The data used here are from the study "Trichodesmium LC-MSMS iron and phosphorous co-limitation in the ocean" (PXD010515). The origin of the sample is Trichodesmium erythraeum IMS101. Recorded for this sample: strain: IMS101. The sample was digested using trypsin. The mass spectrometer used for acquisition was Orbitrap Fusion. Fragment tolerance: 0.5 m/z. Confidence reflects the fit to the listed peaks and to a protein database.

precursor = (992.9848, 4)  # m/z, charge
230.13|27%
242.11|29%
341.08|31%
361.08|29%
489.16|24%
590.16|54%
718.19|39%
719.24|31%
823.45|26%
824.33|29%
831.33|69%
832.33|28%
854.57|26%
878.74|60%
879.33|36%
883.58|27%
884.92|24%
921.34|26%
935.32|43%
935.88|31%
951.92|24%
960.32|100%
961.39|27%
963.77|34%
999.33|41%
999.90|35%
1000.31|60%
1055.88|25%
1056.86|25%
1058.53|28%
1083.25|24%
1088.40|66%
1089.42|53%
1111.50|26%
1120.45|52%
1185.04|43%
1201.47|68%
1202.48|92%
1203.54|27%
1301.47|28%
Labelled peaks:
y7	960.32
y6	831.33
y9	1201.47
y8	1088.40
b16²⁺	1000.31
y4	590.16
y8 iso1	1089.42
b18²⁺	1120.45
b8-H2O	935.32
b19²⁺	1185.04
y5	718.19
b14²⁺	879.33
b15²⁺	935.88
b7	824.33
y2	361.08
y21²⁺	1301.47
y6 iso1	832.33
b2	230.13
y7 iso1	961.39
b18-H2O²⁺	1111.50
b17²⁺	1056.86
y3	489.16
Best match: TQLHQTDEEREN(+0.98)M(+15.99)QIQLQETQAVLQEIQTQWR
Match confidence: possible
Not ruled out: TQLHQTDEERENM(+15.99)QIQLQETQAVLQEIQTQWR as its M+1 isotope (unlikely); TQLHQTDEERENM(+15.99)Q(+0.98)IQLQETQAVLQEIQTQWR (unlikely); TQLHQTDEERENM(+15.99)QIQLQ(+0.98)ETQAVLQEIQTQWR (unlikely)
Protein match: Chromosome segregation ATPase-like protein (Tery_1497, Q115P0)
Protein positions: 1036-1067
Taxon: Trichodesmium erythraeum